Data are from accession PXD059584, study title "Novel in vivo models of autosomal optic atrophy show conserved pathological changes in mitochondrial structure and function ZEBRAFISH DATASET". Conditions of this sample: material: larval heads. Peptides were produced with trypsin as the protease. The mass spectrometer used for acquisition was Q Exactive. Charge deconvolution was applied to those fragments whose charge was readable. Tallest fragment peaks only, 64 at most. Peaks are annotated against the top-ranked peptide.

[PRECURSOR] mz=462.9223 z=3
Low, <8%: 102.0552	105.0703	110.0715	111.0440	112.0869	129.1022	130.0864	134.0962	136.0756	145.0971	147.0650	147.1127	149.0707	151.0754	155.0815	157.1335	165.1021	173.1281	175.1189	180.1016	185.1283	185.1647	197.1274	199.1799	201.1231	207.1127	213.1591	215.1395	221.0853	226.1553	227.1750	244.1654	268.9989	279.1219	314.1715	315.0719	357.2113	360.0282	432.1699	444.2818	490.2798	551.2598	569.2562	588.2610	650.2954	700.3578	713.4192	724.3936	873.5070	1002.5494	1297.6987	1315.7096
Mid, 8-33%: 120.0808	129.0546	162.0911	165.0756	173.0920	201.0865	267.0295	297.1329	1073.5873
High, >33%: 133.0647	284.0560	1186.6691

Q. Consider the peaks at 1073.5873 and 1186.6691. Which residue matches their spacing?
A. The distance between the peaks is 113.0818, which fits the residue mass of leucine or isoleucine (L/I), 113.0841.

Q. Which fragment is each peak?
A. 175.12 = y1 +R | 490.28 = y4 +MIA | 873.51 = y7 +LNR | 1002.55 = y8 +E | 1073.59 = y9 +A | 1186.67 = y10 +I | 1315.71 = y11 +E | 201.09 = b2 +AE | 314.17 = b3 +I | 1297.70 = y11-H2O | 173.09 = a2 | 102.06 = immonium E | 112.09 = immonium R-NH3

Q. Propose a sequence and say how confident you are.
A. AEIAELNRMIAR (prob. 0.99)